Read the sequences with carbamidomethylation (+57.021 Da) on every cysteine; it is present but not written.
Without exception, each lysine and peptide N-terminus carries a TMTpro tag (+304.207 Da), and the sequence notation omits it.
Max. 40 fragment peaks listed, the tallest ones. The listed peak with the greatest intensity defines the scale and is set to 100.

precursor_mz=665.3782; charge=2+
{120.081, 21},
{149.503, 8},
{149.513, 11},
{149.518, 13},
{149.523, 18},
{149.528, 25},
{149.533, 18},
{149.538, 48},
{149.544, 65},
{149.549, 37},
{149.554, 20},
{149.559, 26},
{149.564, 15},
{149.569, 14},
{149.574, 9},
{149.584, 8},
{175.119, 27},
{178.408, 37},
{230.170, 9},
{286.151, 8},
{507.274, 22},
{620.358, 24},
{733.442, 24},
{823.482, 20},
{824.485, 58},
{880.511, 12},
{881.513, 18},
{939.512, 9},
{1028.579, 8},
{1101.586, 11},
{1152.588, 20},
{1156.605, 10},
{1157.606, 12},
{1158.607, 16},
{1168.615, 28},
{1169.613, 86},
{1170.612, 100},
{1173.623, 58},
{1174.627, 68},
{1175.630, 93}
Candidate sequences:
1) SDIIFFQR (very likely)
Mods: only the fixed ones; Elemental formula: C56[13C]7H97N13[15N]2O16; Calculated monoisotopic mass: 1328.7413 Da; Error: +0.4 ppm; Taxon: Homo sapiens
Explained peaks:
120.081 imm. F
175.119 y1
286.151 y2-NH3
507.274 b2
620.358 b3
733.442 b4
823.482 y6
880.511 b5

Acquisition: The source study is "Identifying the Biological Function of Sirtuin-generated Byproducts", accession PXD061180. Sample species: Homo sapiens. Recorded for this sample: strain: HCT116; material: cell lysate; extract: soluble fraction after 48-58 °C heat gradient; multiplexed treatments: water control, O-acetyl-ADP-ribose, ADP-ribose, nicotinamide, NAD, AMP (1 mM each). The proteins had been digested by trypsin. The instrument was Orbitrap Fusion Lumos, and the fragmentation method was HCD.